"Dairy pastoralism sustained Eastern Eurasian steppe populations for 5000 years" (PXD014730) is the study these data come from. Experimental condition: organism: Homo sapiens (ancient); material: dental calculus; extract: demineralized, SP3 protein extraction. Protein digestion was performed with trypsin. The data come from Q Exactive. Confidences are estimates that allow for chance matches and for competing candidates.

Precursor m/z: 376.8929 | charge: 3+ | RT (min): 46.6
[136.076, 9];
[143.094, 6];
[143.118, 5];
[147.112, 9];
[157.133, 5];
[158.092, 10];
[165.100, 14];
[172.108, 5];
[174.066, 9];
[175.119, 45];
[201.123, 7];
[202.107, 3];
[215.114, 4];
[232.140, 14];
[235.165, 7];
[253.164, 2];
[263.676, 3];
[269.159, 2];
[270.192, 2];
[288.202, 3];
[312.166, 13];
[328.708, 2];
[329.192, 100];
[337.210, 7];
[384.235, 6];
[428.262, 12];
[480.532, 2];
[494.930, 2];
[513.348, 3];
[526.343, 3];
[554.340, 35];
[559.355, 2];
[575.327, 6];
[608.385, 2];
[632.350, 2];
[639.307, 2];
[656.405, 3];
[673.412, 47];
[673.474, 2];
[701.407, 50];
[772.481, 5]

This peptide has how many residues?
Residue count: 10.

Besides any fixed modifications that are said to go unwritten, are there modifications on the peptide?
No, none.

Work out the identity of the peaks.
329.192 is y3; 701.407 is b6; 673.412 is a6; 175.119 is y1; 554.340 is b5; 165.100 is y3²⁺; 232.140 is y2; 312.166 is y3-NH3; 428.262 is y4; 158.092 is y1-NH3; 384.235 is b3; 575.327 is y5; 215.114 is y2-NH3; 526.343 is a5; 253.164 is b2-NH3; 270.192 is b2; 632.350 is y6; 269.159 is b5-NH3²⁺

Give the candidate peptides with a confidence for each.
1. LRNLGFVPGR | firm

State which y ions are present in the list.
y1, y2, y3, y4, y5 and y6.

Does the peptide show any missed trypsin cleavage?
Total missed: 1 (after R2).

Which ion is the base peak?
The peak at m/z 329.192 is the ion y3, which here means the last 3 residues (PGR), charge 1+.